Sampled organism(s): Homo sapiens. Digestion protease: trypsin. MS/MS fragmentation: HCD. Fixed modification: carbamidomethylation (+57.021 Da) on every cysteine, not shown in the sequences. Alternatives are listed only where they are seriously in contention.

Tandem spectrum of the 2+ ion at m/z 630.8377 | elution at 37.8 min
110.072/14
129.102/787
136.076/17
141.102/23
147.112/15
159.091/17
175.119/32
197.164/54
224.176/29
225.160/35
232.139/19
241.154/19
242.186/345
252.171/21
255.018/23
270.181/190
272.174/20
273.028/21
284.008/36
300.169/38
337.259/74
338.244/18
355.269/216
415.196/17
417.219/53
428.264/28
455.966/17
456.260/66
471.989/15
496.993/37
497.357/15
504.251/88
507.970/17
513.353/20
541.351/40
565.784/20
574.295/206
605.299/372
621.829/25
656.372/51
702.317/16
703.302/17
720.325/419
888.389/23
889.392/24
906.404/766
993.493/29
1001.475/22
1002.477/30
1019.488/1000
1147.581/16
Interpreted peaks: 159.091 is immonium W; 175.119 is y_1; 224.176 is b_2-18; 225.160 is b_2-17; 232.139 is y_2; 242.186 is b_2; 272.174 is internal LW-28; 300.169 is internal LW; 337.259 is b_3-18; 338.244 is b_3-17; 355.269 is b_3; 415.196 is internal LWD; 417.219 is y_4; 428.264 is internal KLW; 504.251 is y_5; 513.353 is a_4; 541.351 is b_4; 565.784 is y_10-17(2+); 574.295 is y_10(2+); 605.299 is y_6; 621.829 is precursor-18(2+); 656.372 is b_5; 702.317 is y_7-18; 703.302 is y_7-17; 720.325 is y_7; 888.389 is y_8-18; 889.392 is y_8-18 iso1; 906.404 is y_8; 1001.475 is y_9-18; 1019.488 is y_9; 1147.581 is y_10
ID: LKLWDTSGQGR [0.99]
Elemental formula: C55H89N17O17; Bond coverage: 9 of 10; Observed mass: 1259.661 Da